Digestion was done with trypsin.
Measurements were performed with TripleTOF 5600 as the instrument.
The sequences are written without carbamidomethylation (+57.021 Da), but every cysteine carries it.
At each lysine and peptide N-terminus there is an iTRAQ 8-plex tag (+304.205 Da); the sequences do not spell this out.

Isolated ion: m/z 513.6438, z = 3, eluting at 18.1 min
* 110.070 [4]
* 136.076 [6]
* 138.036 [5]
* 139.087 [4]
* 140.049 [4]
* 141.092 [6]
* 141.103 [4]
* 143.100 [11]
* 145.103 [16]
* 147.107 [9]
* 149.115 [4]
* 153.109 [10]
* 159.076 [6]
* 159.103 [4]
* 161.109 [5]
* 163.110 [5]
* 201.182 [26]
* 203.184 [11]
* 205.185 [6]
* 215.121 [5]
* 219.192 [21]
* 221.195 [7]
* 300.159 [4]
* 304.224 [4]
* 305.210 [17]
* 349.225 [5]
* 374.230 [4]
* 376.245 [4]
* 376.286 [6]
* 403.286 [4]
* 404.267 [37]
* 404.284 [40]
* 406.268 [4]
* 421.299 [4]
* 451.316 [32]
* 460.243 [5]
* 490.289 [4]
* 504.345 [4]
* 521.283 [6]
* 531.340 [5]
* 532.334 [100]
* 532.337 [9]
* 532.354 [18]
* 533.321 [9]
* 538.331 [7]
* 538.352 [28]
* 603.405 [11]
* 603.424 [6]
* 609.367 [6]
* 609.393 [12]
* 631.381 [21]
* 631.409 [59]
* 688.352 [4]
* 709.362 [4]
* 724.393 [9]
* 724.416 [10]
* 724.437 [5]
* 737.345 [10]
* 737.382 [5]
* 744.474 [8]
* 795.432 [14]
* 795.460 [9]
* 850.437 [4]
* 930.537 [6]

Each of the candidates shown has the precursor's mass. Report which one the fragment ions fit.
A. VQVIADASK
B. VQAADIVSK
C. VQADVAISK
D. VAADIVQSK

A, that is, VQVIADASK. Compare the matched b and y ions: 10 for A, 4 for B, 4 for C and 3 for D.

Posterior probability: 99%
Peak assignments: int IAD at 300.159; tag ion at 305.210; a1 at 376.286; b1 at 404.284; y1 at 451.316; a2 at 504.345; b2 at 532.337; y2 at 538.352; a3 at 603.405; y3 at 609.393; b3 at 631.409; y4 at 724.416; b4 at 744.474; y5 at 795.460; b6 at 930.537